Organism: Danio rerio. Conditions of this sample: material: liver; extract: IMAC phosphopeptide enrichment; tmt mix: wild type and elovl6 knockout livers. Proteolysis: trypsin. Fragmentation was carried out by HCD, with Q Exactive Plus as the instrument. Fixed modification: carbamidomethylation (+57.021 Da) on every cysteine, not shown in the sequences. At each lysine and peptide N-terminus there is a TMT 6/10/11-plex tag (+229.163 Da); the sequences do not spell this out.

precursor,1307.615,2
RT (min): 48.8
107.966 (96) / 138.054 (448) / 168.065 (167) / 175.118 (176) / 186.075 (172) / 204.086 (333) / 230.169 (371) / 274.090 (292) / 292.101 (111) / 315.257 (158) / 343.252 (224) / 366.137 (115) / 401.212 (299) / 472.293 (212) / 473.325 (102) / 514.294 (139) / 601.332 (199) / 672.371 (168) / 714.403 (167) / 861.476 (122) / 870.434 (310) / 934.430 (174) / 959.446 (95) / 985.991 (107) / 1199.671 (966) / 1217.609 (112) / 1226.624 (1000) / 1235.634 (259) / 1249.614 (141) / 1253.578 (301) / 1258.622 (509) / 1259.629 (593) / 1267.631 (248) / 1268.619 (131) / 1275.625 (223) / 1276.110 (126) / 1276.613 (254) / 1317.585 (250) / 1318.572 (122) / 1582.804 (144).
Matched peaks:
y10: 1199.67
precursor-H3PO4²⁺: 1258.62
tag ion: 230.17
b6-CH4SO: 870.43
y3: 401.21
b1: 343.25
b2: 472.29
b3: 601.33
y1: 175.12
b6: 934.43
b4: 672.37
y6: 714.40
a1: 315.26
y14-H3PO4: 1582.80
y4: 514.29
y7: 861.48
Top hit: IEEAM[Oxidation]DGNET[Phospho]PQLFTVLPER
Chance of being right: 0.99
PTMs: oxidation on M5 and phosphorylation on T10
Chemical formula: C107[13C]4H178N26[15N]O41PS
Calculated monoisotopic mass: 2613.2236 Da
Explained intensity: 43%
Protein match: Splicing factor 3B subunit 2 (sf3b2, A7YT51)
Organism: Danio rerio
Neutral mass: 2613.215 Da